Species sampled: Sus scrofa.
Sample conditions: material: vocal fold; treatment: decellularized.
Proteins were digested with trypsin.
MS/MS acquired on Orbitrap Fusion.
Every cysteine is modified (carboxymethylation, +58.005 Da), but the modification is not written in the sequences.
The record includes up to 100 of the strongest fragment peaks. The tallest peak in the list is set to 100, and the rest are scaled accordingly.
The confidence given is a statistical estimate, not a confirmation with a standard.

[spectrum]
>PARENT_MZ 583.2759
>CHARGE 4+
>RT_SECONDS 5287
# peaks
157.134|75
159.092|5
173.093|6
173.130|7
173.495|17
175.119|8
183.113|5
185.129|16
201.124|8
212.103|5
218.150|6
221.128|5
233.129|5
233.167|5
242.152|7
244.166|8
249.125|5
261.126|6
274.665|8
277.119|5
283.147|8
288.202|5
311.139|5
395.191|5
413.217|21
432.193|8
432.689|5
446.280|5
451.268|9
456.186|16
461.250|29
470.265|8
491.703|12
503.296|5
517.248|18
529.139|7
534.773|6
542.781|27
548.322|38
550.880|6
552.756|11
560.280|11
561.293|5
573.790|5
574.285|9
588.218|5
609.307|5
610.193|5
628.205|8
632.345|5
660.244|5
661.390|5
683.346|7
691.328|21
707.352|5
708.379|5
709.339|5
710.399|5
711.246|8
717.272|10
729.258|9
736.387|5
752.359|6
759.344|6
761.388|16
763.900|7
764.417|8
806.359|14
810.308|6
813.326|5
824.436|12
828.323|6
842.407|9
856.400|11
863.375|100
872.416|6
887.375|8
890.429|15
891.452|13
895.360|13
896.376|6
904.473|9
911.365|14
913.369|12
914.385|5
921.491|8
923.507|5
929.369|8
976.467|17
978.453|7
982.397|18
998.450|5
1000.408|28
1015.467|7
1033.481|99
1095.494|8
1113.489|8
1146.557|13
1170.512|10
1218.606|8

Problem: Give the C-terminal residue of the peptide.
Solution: That is lysine (K).

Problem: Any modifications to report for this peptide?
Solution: Yes, the peptide bears deamidation on N4.

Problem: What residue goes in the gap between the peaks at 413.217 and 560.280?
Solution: They sit 147.063 apart, and that matches phenylalanine (F) (residue mass 147.068).

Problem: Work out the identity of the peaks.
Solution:
- a2, 157.134
- int. TA, 173.093
- int. VT-CO, 173.130
- int. VT-H2O, 183.113
- b2, 185.129
- int. VT, 201.124
- int. AIG, 242.152
- y3, 413.217
- y7++, 432.193
- y9++, 517.248
- int. CN(+0.98)HD, 529.139
- y4, 560.280
- y10++, 573.790
- y11++, 609.307
- y5, 691.328
- y6, 806.359
- y7, 863.375
- b8-H2O, 895.360
- b8, 913.369
- y8, 976.467
- y9-H2O, 1015.467
- y9, 1033.481
- b10-H2O, 1095.494
- b10, 1113.489
- y10, 1146.557

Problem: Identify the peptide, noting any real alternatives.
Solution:
- ALCN(+0.98)HDVTVTAIGIGDMFHEK (probable)

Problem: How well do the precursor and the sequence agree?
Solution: Expected m/z 583.2752; deviation +1.1 ppm.

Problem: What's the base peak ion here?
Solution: The peak at m/z 863.375 is assigned to y7, which represents the last 7 residues (GDMFHEK), charge 1+.

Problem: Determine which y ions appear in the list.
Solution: y3, y4, y5, y6, y7, y8, y9, y10 and y11.